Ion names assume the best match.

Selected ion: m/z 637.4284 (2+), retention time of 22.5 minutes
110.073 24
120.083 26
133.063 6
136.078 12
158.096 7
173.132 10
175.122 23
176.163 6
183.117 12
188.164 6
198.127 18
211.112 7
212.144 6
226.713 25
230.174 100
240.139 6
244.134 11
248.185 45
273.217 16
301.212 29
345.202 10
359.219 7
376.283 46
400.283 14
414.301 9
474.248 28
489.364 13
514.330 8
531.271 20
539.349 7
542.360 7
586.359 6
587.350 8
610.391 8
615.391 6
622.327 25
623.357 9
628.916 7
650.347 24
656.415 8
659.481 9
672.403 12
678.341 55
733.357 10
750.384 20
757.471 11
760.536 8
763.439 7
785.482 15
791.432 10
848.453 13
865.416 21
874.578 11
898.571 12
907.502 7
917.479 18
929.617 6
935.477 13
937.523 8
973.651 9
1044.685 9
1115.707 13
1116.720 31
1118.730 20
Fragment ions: [(376.283, "y1"), (489.364, "y2"), (659.481, "y4"), (760.536, "y5"), (874.578, "y6"), (973.651, "y7"), (301.212, "b1"), (400.283, "b2"), (514.330, "b3"), (615.391, "b4"), (672.403, "b5"), (785.482, "b6"), (898.571, "b7"), (273.217, "a1"), (628.916, "p-NH3^2"), (230.174, "intact tag")]
Proposed peptides: {"(+229.16)-AVNTGLLK(+229.16)": 0.99}
Precursor mass error: +19.7 ppm
Intensity explained: 31%
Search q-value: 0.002
Neutral mass: 1272.842 Da

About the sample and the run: The sample derives from Arabidopsis thaliana. The digestion used trypsin. For these measurements the instrument was Q Exactive and fragmentation was done by HCD.